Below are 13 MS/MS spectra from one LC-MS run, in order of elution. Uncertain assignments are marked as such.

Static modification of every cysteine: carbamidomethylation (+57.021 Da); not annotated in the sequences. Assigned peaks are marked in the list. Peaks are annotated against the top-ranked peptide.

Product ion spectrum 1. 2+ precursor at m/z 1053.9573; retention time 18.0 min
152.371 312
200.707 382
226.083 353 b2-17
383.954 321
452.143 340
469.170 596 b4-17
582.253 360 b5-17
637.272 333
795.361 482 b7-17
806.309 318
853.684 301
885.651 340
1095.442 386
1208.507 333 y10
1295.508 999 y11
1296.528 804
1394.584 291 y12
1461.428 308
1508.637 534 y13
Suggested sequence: QNENINVSNNDNNMEETK - 0.60

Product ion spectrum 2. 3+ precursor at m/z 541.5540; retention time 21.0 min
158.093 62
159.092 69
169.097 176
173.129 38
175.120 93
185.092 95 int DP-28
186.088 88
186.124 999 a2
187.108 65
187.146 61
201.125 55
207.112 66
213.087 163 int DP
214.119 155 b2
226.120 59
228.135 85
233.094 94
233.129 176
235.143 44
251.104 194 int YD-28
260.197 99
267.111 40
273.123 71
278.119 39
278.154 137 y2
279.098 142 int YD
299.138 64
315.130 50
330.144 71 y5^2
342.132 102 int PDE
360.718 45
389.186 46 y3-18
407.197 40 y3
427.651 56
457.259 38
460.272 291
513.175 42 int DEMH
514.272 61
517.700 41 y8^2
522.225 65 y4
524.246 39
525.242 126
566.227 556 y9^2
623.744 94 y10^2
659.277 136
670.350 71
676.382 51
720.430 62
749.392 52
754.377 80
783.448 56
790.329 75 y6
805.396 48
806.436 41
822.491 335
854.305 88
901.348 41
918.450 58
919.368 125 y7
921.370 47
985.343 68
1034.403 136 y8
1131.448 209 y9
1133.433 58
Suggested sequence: NVYDPDEMHDEMK - 0.99
Molecular formula: C67H99N17O26S2
Error: +0.8 ppm

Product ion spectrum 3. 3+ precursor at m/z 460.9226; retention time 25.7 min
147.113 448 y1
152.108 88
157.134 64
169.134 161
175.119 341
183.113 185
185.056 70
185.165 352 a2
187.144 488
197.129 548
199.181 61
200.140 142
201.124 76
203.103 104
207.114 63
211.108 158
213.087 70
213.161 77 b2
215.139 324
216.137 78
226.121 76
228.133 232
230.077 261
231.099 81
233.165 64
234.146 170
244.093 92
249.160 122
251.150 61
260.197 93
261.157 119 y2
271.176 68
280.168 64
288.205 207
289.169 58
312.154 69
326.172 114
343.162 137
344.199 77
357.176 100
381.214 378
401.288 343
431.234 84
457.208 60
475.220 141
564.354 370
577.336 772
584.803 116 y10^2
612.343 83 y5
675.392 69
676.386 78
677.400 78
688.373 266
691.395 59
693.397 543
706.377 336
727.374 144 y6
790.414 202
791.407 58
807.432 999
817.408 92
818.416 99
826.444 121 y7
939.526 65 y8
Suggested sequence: VLDNLVDHTINK - 0.90
Molecular formula: C60H101N17O20
Error: +3.7 ppm

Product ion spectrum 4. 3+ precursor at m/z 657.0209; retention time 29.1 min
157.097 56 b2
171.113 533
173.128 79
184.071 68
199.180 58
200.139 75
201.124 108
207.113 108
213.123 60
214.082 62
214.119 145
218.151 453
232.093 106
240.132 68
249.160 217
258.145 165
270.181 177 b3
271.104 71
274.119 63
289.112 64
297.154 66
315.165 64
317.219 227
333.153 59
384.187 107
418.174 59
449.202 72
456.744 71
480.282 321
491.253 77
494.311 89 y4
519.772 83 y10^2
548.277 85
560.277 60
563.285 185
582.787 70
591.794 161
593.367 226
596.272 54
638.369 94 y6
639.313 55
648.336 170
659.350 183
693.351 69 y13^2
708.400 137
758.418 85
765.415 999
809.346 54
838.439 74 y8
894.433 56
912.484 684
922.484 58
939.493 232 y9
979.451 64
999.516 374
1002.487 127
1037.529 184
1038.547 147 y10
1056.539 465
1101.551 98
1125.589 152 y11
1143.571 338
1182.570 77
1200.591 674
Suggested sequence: GVILSGGPYSVTEAGSPHLK - 0.90
Molecular formula: C88H141N23O28
Error: +4.7 ppm
Probable second peptide in the scan: LGSGSFGDIYVAK/2 at m/z 657.34, with b2 171.113, y2 218.151, b3 258.145, b4 315.165, y3 317.219, y4 480.282, y5 593.367, y7 765.415, y8 912.484, y9 999.516, y10 1056.539, y11 1143.571, y12 1200.591

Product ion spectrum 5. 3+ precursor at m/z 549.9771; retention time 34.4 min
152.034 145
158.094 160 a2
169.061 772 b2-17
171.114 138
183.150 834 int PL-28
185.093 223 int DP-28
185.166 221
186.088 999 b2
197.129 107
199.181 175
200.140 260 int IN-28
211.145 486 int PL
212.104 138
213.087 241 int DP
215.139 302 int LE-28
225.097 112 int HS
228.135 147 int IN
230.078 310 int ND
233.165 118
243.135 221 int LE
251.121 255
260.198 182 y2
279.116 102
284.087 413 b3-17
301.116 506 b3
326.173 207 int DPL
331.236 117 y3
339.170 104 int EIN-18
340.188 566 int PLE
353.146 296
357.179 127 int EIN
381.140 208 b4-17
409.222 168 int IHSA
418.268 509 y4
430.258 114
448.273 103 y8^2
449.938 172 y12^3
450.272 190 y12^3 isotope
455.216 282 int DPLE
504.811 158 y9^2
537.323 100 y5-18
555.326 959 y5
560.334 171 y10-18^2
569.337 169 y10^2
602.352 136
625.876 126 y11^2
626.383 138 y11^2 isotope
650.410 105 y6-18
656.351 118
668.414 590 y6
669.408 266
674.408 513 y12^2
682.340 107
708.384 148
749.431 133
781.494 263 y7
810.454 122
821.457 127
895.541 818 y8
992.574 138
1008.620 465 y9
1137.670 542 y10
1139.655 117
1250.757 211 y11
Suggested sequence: ANDPLEINLIHSALK - 0.99
Molecular formula: C73H122N20O23
Error: +6.2 ppm

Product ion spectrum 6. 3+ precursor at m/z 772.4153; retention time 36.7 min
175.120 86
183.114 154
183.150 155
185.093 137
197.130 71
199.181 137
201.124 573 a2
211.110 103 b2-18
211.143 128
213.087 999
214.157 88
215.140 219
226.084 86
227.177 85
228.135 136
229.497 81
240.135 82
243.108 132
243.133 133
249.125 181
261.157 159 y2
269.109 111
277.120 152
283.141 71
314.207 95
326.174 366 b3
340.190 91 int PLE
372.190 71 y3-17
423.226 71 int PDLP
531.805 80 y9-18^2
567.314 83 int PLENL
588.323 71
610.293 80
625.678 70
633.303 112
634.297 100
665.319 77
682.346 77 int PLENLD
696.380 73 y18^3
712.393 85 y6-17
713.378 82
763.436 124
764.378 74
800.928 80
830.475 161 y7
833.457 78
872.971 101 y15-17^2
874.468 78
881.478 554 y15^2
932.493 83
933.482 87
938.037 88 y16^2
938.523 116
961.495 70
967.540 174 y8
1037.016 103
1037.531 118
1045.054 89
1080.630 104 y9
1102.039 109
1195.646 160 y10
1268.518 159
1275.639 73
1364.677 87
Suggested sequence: EVPDLPLENLDIHTQVLQNK - 0.90
Molecular formula: C102H167N27O34
Error: +3.1 ppm

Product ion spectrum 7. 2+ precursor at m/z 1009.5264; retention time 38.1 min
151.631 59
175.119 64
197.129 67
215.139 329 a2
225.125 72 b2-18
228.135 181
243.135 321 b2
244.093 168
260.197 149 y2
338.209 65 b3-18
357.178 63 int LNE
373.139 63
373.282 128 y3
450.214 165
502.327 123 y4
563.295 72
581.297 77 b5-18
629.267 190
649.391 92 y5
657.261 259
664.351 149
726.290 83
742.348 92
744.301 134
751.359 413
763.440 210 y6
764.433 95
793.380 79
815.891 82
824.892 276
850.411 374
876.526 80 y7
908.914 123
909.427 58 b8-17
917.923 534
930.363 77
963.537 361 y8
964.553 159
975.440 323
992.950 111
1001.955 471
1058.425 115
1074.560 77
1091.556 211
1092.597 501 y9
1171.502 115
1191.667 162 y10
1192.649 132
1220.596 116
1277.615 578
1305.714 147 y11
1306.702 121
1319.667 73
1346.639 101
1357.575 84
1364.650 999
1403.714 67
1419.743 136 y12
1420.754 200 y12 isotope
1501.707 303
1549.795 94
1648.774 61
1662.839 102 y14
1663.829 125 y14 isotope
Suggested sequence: ELLNENNVESLNFEIIK - 0.99
Molecular formula: C89H144N22O31
Error: +0.7 ppm

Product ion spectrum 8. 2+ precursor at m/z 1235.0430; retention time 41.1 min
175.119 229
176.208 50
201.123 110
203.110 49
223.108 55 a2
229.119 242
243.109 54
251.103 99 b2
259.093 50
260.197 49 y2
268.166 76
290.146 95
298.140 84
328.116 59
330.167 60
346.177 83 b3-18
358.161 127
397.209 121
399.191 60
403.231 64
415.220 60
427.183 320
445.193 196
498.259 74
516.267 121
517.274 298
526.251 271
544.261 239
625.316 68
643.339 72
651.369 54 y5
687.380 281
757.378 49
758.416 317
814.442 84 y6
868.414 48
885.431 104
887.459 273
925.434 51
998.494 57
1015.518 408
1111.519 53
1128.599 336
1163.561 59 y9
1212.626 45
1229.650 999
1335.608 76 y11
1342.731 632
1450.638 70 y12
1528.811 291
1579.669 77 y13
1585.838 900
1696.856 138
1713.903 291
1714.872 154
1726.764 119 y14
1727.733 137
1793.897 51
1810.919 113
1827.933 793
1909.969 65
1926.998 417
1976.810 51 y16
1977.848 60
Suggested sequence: YSIESYFEDGDSFDYYEVLK - 0.90
Molecular formula: C115H153N21O40
Error: +5.3 ppm
Probable second peptide in the scan: VEESVVNQGWITLQEAGINLDR/2 at m/z 1235.64, with y1 175.119, b2 229.119, y2 290.146, b3 358.161, y3 403.231, b4 445.193, y4 517.274, b5 544.261, y6 687.380, y7 758.416, b8 885.431, y8 887.459, y9 1015.518, y10 1128.599, y11 1229.650, y12 1342.731, y13 1528.811, y14 1585.838, y16 1827.933, y17 1926.998

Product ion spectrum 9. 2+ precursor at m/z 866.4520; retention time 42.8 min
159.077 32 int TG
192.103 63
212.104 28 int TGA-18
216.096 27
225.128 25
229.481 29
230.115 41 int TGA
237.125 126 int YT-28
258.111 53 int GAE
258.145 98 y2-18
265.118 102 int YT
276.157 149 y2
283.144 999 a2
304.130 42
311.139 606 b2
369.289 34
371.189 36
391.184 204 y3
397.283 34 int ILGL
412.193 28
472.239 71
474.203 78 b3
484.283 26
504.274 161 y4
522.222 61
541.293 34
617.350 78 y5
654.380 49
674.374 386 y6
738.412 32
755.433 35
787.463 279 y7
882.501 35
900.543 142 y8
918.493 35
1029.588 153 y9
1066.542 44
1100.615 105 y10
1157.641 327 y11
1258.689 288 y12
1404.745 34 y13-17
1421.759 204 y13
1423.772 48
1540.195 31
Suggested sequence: YFYTGAEILGLIDEK - 0.99
Molecular formula: C82H122N16O25
Error: +7.4 ppm

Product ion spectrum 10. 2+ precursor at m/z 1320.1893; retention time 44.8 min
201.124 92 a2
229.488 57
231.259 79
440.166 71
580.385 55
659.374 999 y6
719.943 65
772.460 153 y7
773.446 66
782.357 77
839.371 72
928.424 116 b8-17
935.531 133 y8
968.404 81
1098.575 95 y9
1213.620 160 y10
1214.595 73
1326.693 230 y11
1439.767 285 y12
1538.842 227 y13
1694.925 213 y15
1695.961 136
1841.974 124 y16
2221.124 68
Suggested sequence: EVLNNNNFGVVIIDYYLPNTSIK - 0.90
Molecular formula: C121H187N29O37
Error: -0.1 ppm

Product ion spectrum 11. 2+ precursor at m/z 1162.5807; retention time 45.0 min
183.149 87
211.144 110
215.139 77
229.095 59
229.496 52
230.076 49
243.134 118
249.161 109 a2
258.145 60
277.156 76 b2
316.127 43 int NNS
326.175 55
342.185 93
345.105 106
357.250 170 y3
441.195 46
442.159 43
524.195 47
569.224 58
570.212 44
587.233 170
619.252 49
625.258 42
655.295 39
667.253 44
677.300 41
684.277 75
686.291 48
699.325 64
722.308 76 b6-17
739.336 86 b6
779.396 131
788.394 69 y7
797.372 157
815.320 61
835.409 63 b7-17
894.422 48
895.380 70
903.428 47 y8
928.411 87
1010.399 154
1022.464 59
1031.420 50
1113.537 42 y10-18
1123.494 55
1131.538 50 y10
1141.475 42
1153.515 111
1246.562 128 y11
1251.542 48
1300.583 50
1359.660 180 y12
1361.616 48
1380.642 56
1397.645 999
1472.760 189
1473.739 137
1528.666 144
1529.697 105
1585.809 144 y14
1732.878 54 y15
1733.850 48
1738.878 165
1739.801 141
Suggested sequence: YINNSFIILDEVDANMDPLK - 0.90
Molecular formula: C104H162N24O34S
Error: +2.7 ppm
Probable second peptide in the scan: IENDDPLMPFMQDFEDIQK/2 at m/z 1163.03, with b2 243.134, b5 587.233, y6 779.396, b7 797.372, y7 894.422, b8 928.411, y9 1153.515, y10 1300.583, y11 1397.645

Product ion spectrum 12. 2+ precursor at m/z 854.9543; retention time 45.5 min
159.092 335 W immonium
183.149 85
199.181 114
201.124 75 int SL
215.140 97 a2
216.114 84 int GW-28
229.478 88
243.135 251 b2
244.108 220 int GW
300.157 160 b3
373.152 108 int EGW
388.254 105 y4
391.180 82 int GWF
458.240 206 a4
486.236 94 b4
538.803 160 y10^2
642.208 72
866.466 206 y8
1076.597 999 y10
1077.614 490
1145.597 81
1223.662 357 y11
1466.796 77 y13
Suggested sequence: LEGWFPLYDSLAGLK - 0.90
Molecular formula: C83H121N17O22
Error: +4.0 ppm

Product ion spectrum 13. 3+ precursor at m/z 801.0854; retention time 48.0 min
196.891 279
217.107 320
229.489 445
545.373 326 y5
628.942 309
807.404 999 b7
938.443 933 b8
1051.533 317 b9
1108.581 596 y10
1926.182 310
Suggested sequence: HEVAQLEMIIEGDYEVALTIK - 0.90
Molecular formula: C107H173N25O35S
Error: +4.0 ppm

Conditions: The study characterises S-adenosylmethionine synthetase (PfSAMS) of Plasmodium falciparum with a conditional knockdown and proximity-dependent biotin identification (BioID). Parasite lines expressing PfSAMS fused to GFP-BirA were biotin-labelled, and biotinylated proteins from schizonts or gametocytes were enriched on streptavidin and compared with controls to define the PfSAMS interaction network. The sample: organism: Plasmodium falciparum; strain: NF54; extract: streptavidin pull-down of biotinylated proteins; method: nanoLC-MS/MS Orbitrap Exploris 480 DDA positive mode. Proteins were proteolysed with trypsin. Note that fragmentation was by HCD.